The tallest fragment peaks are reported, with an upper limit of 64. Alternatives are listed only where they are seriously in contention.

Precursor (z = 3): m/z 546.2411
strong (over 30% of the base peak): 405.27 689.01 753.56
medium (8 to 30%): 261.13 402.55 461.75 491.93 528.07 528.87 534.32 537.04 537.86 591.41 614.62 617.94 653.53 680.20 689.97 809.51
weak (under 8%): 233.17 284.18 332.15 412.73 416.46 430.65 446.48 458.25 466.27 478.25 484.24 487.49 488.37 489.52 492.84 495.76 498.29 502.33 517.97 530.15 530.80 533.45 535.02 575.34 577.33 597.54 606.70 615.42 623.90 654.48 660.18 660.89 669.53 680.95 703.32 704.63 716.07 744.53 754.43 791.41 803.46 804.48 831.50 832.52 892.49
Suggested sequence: MEAAMEHDFETVAR
Match confidence: secure, 99%
Calculated monoisotopic mass: 1635.7021 Da; Share of listed intensity explained: 35%; Cleavages seen: 7 of 13; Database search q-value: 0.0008; From protein: TFIIS N-terminal domain-containing protein (CHLRE_10g441000v5, A0A2K3DAI6); Position in protein: 242-255; Organism: Chlamydomonas reinhardtii; Precursor neutral mass: 1635.701 Da
Ions assigned: 233.17: a2, 261.13: b2, 332.15: b3, 446.48: y4, 534.32: b5, 575.34: y5, 617.94: y10++, 653.53: y11++, 689.01: y12++, 753.56: y13++

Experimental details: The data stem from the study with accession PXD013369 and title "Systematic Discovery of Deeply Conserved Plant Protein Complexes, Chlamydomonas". The sample derives from Chlamydomonas reinhardtii. Recorded for this sample: run type: fraction series; strain: UTEX 2337 (cell wall-less); material: whole cells; extract: nuclear extract (CelLytic PN kit); method: size exclusion fractionation (BioSep-SEC-s4000), Orbitrap Fusion; fraction: 27. Proteins were cut into peptides with trypsin. The fragment scans are low resolution (about ±0.5 m/z).